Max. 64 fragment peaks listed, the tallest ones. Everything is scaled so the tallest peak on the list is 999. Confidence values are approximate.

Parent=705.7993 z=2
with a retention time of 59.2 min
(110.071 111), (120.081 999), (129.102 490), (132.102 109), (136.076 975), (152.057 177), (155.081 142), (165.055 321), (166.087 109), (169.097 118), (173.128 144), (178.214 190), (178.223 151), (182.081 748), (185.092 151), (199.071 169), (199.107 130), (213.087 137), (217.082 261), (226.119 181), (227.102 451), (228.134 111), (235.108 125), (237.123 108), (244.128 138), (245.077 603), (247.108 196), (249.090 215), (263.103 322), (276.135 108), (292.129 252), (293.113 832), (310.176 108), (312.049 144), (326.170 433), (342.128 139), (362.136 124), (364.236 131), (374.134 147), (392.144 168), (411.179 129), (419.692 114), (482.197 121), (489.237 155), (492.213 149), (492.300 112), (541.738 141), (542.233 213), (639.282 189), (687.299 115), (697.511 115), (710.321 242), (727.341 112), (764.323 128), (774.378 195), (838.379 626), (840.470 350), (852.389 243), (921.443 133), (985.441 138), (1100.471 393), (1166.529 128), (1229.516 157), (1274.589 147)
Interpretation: M(ox)TDKFAQFDEY - 0.99
Modifications: oxidation on M1
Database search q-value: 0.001
From protein: Telomerase protein component 1 (TEP1, Q99973)
Residues: 365-375
Measured neutral mass: 1409.584 Da
Order not fixed by the main ion series: M1-T2, D3-K4
Peaks accounted for: 120.081 -> imm. F | 136.076 -> imm. Y | 293.113 -> y2-H2O | 182.081 -> y1 | 838.379 -> b7 | 245.077 -> DE internal | 1100.471 -> b9 | 263.103 -> FD internal | 217.082 -> TD internal | 710.321 -> b6 | 249.090 -> b2 | 774.378 -> b7-CH4SO | 639.282 -> b5 | 199.071 -> TD-H2O internal | 392.144 -> FDE internal | 1229.516 -> b10 | 185.092 -> b2-CH4SO | 492.213 -> b4 | 374.134 -> FDE-H2O internal | 541.738 -> b9-H2O++ | 244.128 -> DK internal | 985.441 -> b8 | 921.443 -> b8-CH4SO | 411.179 -> b7-NH3++ | 235.108 -> FD-CO internal | 419.692 -> b7++ | 276.135 -> QF internal

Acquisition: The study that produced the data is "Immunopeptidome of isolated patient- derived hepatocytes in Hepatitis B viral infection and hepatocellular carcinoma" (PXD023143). The biological material was derived from Homo sapiens. Conditions of this sample: extract: HLA-I bound peptides (immunoprecipitation). The peptides were not produced by a protease digestion step. Fragmentation by HCD; spectra measured on Orbitrap Fusion Lumos.